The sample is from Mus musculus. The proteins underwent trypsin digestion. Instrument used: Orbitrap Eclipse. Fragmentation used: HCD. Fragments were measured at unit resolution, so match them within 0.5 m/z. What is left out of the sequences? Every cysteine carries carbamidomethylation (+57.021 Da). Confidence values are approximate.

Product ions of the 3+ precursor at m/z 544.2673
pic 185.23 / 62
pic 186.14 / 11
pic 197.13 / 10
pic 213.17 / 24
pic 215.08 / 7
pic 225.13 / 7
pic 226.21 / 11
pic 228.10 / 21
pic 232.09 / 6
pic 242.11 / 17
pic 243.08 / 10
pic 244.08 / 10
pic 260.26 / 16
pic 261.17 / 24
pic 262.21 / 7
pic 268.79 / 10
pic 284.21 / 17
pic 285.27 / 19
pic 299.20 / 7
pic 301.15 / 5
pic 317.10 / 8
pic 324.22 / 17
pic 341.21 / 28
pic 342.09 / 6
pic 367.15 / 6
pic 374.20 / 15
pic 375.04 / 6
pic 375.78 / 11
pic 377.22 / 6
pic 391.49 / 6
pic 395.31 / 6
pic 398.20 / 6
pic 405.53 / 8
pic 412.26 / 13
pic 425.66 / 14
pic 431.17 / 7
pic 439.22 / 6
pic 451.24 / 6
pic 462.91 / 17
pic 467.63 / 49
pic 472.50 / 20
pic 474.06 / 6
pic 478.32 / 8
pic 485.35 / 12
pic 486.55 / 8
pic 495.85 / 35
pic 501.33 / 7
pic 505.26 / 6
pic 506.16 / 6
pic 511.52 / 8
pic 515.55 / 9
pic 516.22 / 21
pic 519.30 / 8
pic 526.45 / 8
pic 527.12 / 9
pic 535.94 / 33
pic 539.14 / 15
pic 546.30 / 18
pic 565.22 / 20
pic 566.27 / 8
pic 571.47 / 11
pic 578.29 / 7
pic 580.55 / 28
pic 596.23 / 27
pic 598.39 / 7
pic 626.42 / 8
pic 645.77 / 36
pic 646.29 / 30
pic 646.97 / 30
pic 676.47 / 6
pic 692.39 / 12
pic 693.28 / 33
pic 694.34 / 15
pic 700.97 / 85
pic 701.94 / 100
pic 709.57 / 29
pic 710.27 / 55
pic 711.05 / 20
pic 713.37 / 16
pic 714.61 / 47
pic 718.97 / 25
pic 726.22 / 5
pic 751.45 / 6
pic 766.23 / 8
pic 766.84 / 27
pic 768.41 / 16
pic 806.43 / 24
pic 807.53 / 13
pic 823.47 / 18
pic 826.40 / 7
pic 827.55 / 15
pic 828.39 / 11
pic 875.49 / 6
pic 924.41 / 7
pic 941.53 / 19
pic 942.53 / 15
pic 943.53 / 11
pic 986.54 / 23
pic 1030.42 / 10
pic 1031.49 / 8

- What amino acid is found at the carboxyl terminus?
  R, arginine.

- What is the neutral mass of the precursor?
  (m/z − 1.00728) × 3 = 1629.780 Da.

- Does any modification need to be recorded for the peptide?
  None.

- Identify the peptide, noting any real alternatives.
  VLQMESHIQSTSDR - almost certain

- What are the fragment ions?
  185.23: a(2)+, 213.17: b(2)+, 324.22: b(3)-NH3+, 341.21: b(3)+, 377.22: y(3)+, 472.50: y(8)++ or b(4)+, 478.32: y(4)+, 565.22: y(5)+, 566.27: y(5)+ M+1, 580.55: y(10)++, 645.77: y(11)++, 693.28: y(6)+, 694.34: y(6)+ M+1, 700.97: y(12)-H2O++, 710.27: y(12)++, 806.43: y(7)+, 807.53: y(7)+ M+1, 1030.42: y(9)+, 1031.49: y(9)+ M+1

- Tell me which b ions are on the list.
  b2 and b3.